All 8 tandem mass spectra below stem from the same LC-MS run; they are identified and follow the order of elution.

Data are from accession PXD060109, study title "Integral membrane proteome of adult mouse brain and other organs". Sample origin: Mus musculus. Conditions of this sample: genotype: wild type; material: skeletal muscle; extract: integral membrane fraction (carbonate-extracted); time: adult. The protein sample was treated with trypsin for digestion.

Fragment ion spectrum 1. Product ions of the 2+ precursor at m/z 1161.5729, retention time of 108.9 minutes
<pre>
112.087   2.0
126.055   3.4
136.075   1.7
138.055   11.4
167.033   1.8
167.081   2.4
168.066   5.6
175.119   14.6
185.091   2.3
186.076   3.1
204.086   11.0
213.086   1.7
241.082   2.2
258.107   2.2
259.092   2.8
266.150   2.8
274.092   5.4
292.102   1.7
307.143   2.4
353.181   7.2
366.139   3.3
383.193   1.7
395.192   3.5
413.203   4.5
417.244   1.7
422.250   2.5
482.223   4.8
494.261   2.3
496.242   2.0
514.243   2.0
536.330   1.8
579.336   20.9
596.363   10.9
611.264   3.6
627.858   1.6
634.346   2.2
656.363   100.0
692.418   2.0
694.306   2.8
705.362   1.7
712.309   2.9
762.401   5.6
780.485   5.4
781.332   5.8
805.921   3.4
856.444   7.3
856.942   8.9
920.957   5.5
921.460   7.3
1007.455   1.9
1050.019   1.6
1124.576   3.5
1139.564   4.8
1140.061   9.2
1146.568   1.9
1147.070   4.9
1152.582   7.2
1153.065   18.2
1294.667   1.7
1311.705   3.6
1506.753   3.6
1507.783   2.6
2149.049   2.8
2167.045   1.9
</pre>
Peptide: [Gln->pyro-Glu]-QLQEETSPDGIMTEALPPARR
Certainty: high, 99%
Chemical formula: C98H160N28O35S; Calculated monoisotopic mass: 2321.1322 Da; Cleavages seen: 10 of 20; Observed mass: 2321.131 Da; Order not fixed by the main ion series: Q1-Q3, P8-D9, I11-E14, A15-L16, P17-R20
Interpreted peaks: 175.12 -> y1; 596.36 -> y5; 780.49 -> y7; 627.86 -> y11²⁺; 1311.71 -> y12; 656.36 -> y12²⁺; 762.40 -> y14²⁺; 805.92 -> y15²⁺; 856.44 -> y16²⁺; 920.96 -> y17²⁺; 353.18 -> b3; 482.22 -> b4; 611.26 -> b5; 712.31 -> b6; 579.34 -> y5-NH3; 692.42 -> y6-NH3; 1124.58 -> y10-NH3; 705.36 -> y13-NH3²⁺; 1506.75 -> y14-NH3; 694.31 -> b6-H2O; 781.33 -> b7-H2O; 1152.58 -> p-H2O²⁺; 1153.07 -> p-NH3²⁺; 167.08 -> int. SP-H2O; 185.09 -> int. SP; 213.09 -> int. PD; 241.08 -> int. EE-H2O; 258.11 -> int. QE; 259.09 -> int. EE; 266.15 -> int. PPA; 383.19 -> int. PDGI; 422.25 -> int. PPAR; 112.09 -> imm R-NH3; 856.94 -> y16²⁺ 13C; 921.46 -> y17²⁺ 13C

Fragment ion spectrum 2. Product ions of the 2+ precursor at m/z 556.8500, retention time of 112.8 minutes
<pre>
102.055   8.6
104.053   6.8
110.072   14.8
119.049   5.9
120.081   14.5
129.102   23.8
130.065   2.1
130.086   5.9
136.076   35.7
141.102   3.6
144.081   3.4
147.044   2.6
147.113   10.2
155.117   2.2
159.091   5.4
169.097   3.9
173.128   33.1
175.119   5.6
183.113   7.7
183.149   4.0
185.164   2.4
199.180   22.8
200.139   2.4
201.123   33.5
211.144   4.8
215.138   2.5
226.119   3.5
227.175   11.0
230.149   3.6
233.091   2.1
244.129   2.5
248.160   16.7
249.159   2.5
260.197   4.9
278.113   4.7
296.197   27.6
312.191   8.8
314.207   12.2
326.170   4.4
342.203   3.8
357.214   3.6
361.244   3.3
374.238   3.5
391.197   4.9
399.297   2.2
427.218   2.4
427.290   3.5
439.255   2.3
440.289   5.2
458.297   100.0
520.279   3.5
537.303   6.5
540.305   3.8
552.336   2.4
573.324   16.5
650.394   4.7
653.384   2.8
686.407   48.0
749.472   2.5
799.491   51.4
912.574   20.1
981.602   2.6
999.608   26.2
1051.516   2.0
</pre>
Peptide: ISIILDPLTK
Certainty: high, 99%
Chemical formula: C52H93N11O15; Calculated monoisotopic mass: 1111.6853 Da; Cleavages seen: 9 of 9; Observed mass: 1111.685 Da; Order not fixed by the main ion series: none
Interpreted peaks: 147.11 -> y1; 248.16 -> y2; 361.24 -> y3; 458.30 -> y4; 573.32 -> y5; 686.41 -> y6; 799.49 -> y7; 912.57 -> y8; 999.61 -> y9; 201.12 -> b2; 314.21 -> b3; 427.29 -> b4; 129.10 -> y1-H2O; 130.09 -> y1-NH3; 230.15 -> y2-H2O; 440.29 -> y4-H2O; 981.60 -> y9-H2O; 183.11 -> b2-H2O; 296.20 -> b3-H2O; 173.13 -> a2; 399.30 -> a4; 183.15 -> int. PL-CO; 199.18 -> int. II-CO; 211.14 -> int. PL; 215.14 -> int. LT; 227.18 -> int. II; 312.19 -> int. PLT; 326.17 -> int. LDP; 342.20 -> int. ILD; 427.22 -> int. DPLT; 439.26 -> int. ILDP

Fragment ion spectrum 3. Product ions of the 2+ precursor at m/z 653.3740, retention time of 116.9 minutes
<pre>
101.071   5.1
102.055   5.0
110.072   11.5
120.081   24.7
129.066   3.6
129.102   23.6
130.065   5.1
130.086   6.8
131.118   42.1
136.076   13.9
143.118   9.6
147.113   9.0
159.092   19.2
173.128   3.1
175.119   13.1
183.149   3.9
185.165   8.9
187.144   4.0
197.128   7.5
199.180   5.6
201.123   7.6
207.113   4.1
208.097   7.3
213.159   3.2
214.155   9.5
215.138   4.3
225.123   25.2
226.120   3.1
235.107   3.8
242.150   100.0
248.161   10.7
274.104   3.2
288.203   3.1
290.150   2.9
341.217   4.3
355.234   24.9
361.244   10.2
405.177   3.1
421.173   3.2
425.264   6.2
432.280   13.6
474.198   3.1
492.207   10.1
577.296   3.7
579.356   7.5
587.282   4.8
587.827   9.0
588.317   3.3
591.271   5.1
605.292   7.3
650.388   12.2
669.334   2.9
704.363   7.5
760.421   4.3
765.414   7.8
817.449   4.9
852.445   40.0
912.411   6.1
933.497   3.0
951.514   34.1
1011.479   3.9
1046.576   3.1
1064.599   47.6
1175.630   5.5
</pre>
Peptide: LQLVSDAFALTK
Certainty: high, 99%
Chemical formula: C60H100N14O18; Calculated monoisotopic mass: 1304.7340 Da; Cleavages seen: 9 of 11; Observed mass: 1304.733 Da; Order not fixed by the main ion series: L1-Q2, A7-F8
Interpreted peaks: 147.11 -> y1; 248.16 -> y2; 361.24 -> y3; 432.28 -> y4; 650.39 -> y6; 765.41 -> y7; 852.45 -> y8; 951.51 -> y9; 1064.60 -> y10; 242.15 -> b2; 355.23 -> b3; 129.10 -> y1-H2O; 130.09 -> y1-NH3; 933.50 -> y9-H2O; 1175.63 -> y11-NH3; 587.83 -> y11-H2O²⁺; 588.32 -> y11-NH3²⁺; 225.12 -> b2-NH3; 214.16 -> a2; 185.17 -> int. LV-CO; 187.14 -> int. LT-CO; 197.13 -> int. LT-H2O; 213.16 -> int. LV; 215.14 -> int. LT; 274.10 -> int. SDA; 290.15 -> int. AFA; 341.22 -> int. QLV; 405.18 -> int. DAFA; 421.17 -> int. SDAF; 101.07 -> imm Q; 120.08 -> imm F
Further peaks fit a co-eluting peptide: GIWHNDNKSFLVWVNEEDHLR, charge 4, m/z 652.82; its peaks: 175.12 -> y1; 288.20 -> y2; 425.26 -> y3; 669.33 -> y5; 912.41 -> y7; 1011.48 -> y8

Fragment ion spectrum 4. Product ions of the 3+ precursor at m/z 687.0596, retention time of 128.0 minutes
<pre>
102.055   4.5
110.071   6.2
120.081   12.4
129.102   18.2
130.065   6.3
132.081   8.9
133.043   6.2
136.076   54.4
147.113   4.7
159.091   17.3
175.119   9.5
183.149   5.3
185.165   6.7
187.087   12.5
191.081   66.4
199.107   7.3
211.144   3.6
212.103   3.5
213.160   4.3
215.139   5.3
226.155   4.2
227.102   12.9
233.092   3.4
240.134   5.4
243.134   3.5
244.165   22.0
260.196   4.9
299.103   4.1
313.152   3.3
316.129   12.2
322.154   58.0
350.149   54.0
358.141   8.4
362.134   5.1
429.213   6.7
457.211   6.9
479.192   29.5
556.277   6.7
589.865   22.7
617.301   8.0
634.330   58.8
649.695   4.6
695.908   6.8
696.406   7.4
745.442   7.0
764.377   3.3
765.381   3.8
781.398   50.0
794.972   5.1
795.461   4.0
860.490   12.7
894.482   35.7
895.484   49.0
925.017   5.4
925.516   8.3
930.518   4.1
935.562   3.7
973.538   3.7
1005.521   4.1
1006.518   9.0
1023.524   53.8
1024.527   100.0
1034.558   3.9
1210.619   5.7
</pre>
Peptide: IPEMVVPDVRLPEVQLPK
Certainty: fairly high, 90%
Chemical formula: C94H159N23O26S; Calculated monoisotopic mass: 2058.1547 Da; Cleavages seen: 9 of 17; Observed mass: 2058.157 Da; Order not fixed by the main ion series: P7-D8, V9-L16
Interpreted peaks: 147.11 -> y1; 244.17 -> y2; 589.87 -> y10²⁺; 695.91 -> y12²⁺; 745.44 -> y13²⁺; 794.97 -> y14²⁺; 860.49 -> y15²⁺; 925.02 -> y16²⁺; 973.54 -> y17²⁺; 211.14 -> b2; 129.10 -> y1-H2O; 226.16 -> y2-H2O; 183.15 -> a2; 102.06 -> imm E; 696.41 -> y12²⁺ 13C; 925.52 -> y16²⁺ 13C
Further peaks fit a co-eluting peptide: YWEIFPNTFR, charge 2, m/z 686.84; its peaks: 175.12 -> y1; 350.15 -> b2; 479.19 -> b3; 634.33 -> y5; 781.40 -> y6; 894.48 -> y7; 1023.52 -> y8

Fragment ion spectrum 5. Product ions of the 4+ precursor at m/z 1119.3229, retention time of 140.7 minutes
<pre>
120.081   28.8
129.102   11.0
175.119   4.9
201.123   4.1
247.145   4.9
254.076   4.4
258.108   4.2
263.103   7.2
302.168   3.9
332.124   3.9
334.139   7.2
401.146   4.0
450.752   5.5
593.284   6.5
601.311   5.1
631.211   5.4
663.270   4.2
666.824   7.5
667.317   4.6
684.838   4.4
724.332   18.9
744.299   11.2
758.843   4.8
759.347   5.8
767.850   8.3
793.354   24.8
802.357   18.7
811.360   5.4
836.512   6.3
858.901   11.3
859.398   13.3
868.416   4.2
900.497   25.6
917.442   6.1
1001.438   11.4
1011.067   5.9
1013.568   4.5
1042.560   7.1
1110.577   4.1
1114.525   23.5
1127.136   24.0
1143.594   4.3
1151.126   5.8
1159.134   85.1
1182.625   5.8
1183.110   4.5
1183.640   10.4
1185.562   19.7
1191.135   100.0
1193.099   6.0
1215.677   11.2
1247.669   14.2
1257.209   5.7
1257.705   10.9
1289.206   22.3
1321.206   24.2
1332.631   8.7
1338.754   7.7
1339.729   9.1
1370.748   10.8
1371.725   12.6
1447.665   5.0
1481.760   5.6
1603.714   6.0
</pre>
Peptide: AADEDELKEIAFDSSLVFIPAEFRPAPLQNM[Oxidation]LPSLM[Oxidation]APLR
Certainty: fairly high, 90%
Chemical formula: C201H317N49O62S2; Calculated monoisotopic mass: 4473.2600 Da; Cleavages seen: 17 of 39; Observed mass: 4473.262 Da; Order not fixed by the main ion series: A1-D3, E4-L7, K8-E9, P20-E22, F23-L32, P33-L35, M36-L39
Interpreted peaks: 175.12 -> y1; 302.17 -> y5²⁺; 900.50 -> y8; 450.75 -> y8²⁺; 1042.56 -> y18²⁺; 1191.14 -> y21²⁺; 1247.67 -> y22²⁺; 1321.21 -> y23²⁺; 1370.75 -> y24²⁺; 258.11 -> b3; 744.30 -> b7; 1001.44 -> b9; 1114.53 -> b10; 1185.56 -> b11; 593.28 -> b11²⁺; 1332.63 -> b12; 666.82 -> b12²⁺; 1447.67 -> b13; 724.33 -> b13²⁺; 767.85 -> b14²⁺; 811.36 -> b15²⁺; 917.44 -> b17²⁺; 1143.59 -> y10-NH3; 1159.13 -> y21-CH4SO²⁺; 1182.63 -> y21-NH3²⁺; 1215.68 -> y22-CH4SO²⁺; 1289.21 -> y23-CH4SO²⁺; 758.84 -> b14-H2O²⁺; 1603.71 -> b15-H2O; 802.36 -> b15-H2O²⁺; 858.90 -> b16-H2O²⁺; 859.40 -> b16-NH3²⁺; 201.12 -> int. SL; 247.15 -> int. VF; 263.10 -> int. FD; 334.14 -> int. AFD; 601.31 -> int. PAEFR; 120.08 -> imm F; 759.35 -> b14-H2O²⁺ 13C

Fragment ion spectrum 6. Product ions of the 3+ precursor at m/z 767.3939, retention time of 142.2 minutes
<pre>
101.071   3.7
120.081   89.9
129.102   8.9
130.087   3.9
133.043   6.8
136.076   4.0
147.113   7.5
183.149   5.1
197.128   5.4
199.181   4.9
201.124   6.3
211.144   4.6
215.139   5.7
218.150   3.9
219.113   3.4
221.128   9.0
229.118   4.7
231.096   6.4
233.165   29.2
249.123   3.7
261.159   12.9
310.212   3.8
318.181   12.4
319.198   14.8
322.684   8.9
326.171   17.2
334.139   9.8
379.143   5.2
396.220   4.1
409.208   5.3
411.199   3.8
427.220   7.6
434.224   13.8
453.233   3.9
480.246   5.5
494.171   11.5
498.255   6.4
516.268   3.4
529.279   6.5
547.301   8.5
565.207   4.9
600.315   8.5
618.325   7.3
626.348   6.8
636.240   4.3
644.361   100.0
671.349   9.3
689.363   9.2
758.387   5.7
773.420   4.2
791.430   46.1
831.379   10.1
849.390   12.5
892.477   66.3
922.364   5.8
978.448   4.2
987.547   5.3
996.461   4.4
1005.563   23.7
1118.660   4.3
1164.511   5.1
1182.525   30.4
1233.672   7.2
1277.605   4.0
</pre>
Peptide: FLGAGTAAC[Carbamidomethyl]FADLLTFPLDTAK
Certainty: high, 99%
Chemical formula: C106H162N24O31S; Calculated monoisotopic mass: 2299.1559 Da; Cleavages seen: 16 of 21; Observed mass: 2299.160 Da; Order not fixed by the main ion series: F1-L2, A4-A7, P17-L18
Interpreted peaks: 147.11 -> y1; 218.15 -> y2; 319.20 -> y3; 434.22 -> y4; 644.36 -> y6; 322.68 -> y6²⁺; 791.43 -> y7; 396.22 -> y7²⁺; 892.48 -> y8; 1005.56 -> y9; 1233.67 -> y11; 261.16 -> b2; 318.18 -> b3; 618.33 -> b7; 689.36 -> b8; 849.39 -> b9; 996.46 -> b10; 1182.53 -> b12; 129.10 -> y1-H2O; 130.09 -> y1-NH3; 201.12 -> y2-NH3; 626.35 -> y6-H2O; 773.42 -> y7-H2O; 987.55 -> y9-H2O; 529.28 -> b6-H2O; 600.32 -> b7-H2O; 671.35 -> b8-H2O; 831.38 -> b9-H2O; 978.45 -> b10-H2O; 1164.51 -> b12-H2O; 1277.61 -> b13-H2O; 233.17 -> a2; 183.15 -> int. PL-CO; 197.13 -> int. LT-H2O; 211.14 -> int. PL; 215.14 -> int. LT; 219.11 -> int. FA; 221.13 -> int. TF-CO; 229.12 -> int. DL; 249.12 -> int. TF; 326.17 -> int. PLD; 334.14 -> int. FAD; 379.14 -> int. AC[Carbamidomethyl]F; 427.22 -> int. PLDT; 494.17 -> int. C[Carbamidomethyl]FAD; 498.26 -> int. PLDTA; 120.08 -> imm F; 133.04 -> imm C(cam)

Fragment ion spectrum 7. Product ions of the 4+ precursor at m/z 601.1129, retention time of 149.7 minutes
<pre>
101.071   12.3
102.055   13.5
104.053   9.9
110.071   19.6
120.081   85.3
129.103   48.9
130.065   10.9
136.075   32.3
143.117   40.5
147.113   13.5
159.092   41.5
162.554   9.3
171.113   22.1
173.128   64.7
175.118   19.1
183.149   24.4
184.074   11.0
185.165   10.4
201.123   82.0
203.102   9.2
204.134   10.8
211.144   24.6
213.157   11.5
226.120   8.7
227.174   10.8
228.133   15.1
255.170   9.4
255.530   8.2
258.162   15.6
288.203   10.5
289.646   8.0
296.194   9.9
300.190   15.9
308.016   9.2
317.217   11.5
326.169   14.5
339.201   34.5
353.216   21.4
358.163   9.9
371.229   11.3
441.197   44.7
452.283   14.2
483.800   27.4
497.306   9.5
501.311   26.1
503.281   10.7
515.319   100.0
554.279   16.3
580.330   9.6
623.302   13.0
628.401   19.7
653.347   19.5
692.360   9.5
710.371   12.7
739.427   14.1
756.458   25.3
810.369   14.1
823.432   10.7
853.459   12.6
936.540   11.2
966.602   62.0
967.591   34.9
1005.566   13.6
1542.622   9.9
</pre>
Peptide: SLVPLDDLVGIISLPLQIPTLGK
Certainty: fairly high, 90%
Chemical formula: C112H193N25O32; Calculated monoisotopic mass: 2400.4243 Da; Cleavages seen: 10 of 22; Observed mass: 2400.422 Da; Order not fixed by the main ion series: S1-L2, P4-L8, V9-L14, P15-L16, P19-T20
Interpreted peaks: 147.11 -> y1; 204.13 -> y2; 317.22 -> y3; 515.32 -> y5; 258.16 -> y5²⁺; 628.40 -> y6; 756.46 -> y7; 966.60 -> y9; 483.80 -> y9²⁺; 201.12 -> b2; 300.19 -> b3; 853.46 -> b8; 129.10 -> y1-H2O; 497.31 -> y5-H2O; 739.43 -> y7-NH3; 173.13 -> a2; 326.17 -> int. PLD; 339.20 -> int. PLQ; 371.23 -> int. GIIS; 441.20 -> int. PLDD; 452.28 -> int. LPLQ; 554.28 -> int. PLDDL; 653.35 -> int. PLDDLV; 101.07 -> imm Q

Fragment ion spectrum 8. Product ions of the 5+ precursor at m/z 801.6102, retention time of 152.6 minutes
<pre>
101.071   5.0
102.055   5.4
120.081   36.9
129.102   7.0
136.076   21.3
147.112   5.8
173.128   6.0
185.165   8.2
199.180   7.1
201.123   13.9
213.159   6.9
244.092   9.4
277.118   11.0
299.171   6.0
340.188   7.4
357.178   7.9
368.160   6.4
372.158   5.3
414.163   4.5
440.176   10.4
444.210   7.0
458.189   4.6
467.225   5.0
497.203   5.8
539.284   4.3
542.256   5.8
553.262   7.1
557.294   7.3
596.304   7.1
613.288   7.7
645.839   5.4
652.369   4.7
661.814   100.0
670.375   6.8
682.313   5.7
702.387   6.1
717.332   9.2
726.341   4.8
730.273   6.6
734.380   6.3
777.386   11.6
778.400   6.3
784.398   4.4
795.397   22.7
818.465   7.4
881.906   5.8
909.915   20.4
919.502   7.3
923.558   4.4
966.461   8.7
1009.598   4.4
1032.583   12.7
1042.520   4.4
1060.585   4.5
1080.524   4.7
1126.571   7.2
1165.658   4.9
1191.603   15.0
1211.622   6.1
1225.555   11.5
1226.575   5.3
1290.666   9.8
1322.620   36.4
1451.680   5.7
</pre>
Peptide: GSGPPAGSALPIEGVILSLQDLIGYFEPPSEELQHEEK
Certainty: fairly high, 90%
Chemical formula: C180H279N43O60; Calculated monoisotopic mass: 4003.0102 Da; Cleavages seen: 13 of 37; Observed mass: 4003.015 Da; Order not fixed by the main ion series: G1-A6, G7-A9, P11-G14, I16-Q20, D21-L22, G24-F26, P29-Q34, H35-E37
Interpreted peaks: 147.11 -> y1; 542.26 -> y4; 1225.56 -> y10; 613.29 -> y10²⁺; 1322.62 -> y11; 661.81 -> y11²⁺; 1451.68 -> y12; 726.34 -> y12²⁺; 909.92 -> y15²⁺; 966.46 -> y16²⁺; 1080.52 -> y18²⁺; 467.23 -> b6; 682.31 -> b9; 795.40 -> b10; 1191.60 -> b14; 1290.67 -> b15; 129.10 -> y1-H2O; 717.33 -> y12-H2O²⁺; 777.39 -> b10-H2O; 173.13 -> int. LS-CO; 185.17 -> int. VI-CO; 201.12 -> int. LS; 213.16 -> int. VI; 244.09 -> int. QD; 277.12 -> int. FE; 340.19 -> int. PIE; 357.18 -> int. LQD; 368.16 -> int. GYF; 444.21 -> int. SLQD; 497.20 -> int. GYFE; 101.07 -> imm Q; 102.06 -> imm E; 120.08 -> imm F; 136.08 -> imm Y